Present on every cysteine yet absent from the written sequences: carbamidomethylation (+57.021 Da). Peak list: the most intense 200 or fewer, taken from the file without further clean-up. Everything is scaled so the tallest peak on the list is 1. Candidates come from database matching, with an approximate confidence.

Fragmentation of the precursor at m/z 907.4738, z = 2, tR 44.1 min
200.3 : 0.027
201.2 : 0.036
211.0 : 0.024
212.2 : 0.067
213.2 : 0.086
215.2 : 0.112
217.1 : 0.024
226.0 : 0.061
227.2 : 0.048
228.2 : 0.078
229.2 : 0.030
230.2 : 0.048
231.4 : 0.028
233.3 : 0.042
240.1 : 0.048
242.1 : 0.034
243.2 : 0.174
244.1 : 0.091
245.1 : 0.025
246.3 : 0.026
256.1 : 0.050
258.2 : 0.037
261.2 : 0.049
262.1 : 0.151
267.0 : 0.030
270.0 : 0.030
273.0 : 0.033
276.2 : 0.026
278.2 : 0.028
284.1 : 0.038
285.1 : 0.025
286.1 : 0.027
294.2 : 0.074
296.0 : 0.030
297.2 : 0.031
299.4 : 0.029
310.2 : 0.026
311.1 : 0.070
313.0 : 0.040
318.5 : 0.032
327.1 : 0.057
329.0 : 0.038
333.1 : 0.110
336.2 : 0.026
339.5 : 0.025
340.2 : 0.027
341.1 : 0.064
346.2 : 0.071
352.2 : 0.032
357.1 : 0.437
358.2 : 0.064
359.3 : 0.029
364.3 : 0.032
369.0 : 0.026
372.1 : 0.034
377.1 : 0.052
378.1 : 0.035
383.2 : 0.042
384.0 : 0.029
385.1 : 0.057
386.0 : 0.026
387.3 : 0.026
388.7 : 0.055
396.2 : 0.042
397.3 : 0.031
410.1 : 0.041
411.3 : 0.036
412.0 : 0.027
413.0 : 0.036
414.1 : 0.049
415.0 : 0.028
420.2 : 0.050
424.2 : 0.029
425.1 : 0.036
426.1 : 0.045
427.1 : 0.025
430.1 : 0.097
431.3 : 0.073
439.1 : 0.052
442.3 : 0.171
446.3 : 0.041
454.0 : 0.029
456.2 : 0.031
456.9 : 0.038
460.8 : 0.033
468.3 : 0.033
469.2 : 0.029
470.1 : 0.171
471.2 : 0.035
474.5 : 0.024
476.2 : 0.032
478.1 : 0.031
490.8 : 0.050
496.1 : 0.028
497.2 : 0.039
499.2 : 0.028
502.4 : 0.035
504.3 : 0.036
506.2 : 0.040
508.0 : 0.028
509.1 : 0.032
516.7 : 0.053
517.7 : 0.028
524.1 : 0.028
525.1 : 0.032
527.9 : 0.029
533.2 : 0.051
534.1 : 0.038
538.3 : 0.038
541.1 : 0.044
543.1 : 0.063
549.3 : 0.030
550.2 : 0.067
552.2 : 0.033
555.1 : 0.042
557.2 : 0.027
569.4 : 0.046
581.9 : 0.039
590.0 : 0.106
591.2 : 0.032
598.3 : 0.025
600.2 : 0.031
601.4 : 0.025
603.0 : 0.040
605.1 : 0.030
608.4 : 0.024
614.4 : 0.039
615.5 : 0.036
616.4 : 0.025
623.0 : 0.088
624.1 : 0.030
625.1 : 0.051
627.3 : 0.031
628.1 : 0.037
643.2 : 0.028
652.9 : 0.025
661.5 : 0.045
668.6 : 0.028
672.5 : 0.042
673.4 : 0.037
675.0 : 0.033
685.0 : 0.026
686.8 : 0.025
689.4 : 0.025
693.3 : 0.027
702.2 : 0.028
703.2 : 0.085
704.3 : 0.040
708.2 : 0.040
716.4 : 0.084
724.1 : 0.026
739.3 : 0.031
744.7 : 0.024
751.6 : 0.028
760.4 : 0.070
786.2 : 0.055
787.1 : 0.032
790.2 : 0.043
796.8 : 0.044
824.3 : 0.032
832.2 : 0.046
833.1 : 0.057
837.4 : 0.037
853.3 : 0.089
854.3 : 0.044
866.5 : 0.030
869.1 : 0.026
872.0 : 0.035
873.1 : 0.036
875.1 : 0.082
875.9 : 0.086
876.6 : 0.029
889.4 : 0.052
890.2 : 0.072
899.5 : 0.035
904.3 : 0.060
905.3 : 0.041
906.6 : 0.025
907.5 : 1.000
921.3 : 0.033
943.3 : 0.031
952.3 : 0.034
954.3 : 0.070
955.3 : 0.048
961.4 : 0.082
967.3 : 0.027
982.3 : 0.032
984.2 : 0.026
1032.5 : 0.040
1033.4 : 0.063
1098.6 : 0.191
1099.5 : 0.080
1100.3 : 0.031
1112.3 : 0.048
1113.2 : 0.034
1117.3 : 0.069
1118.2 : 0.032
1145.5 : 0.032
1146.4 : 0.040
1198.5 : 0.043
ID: LENIVFHEELGSLADK (confidence 99%)
Formula: C81H128N20O27
Precursor mass error: +4.0 ppm
Intensity explained: 23%
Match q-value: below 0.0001
Protein: Glycine--tRNA ligase beta subunit (glyS, P54381)
Ions assigned: 215.2 a2 | 243.2 b2 | 262.1 y2 | 329.0 a3 | 333.1 y3 | 357.1 b3 | 358.2 b3 M+1 | 442.3 a4 | 446.3 y4 | 470.1 b4 | 471.2 b4 M+1 | 533.2 y5 | 552.2 b5-NH3 | 569.4 b5 | 703.2 y7 | 704.3 y7 M+1 | 716.4 b6 | 832.2 y8 | 853.3 b7 | 854.3 b7 M+1 | 961.4 y9 | 1098.6 y10 | 1099.5 y10 M+1

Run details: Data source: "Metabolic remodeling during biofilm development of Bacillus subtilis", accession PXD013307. The sample was sourced from Bacillus subtilis subsp. subtilis NCIB 3610 = ATCC 6051 = DSM 10. The sample: strain: NCIB 3610; material: pellicle biofilm cells; time: 32 h. Enzyme: trypsin. MS/MS fragmentation: HCD. Expect fragment mass errors of up to 0.5 m/z.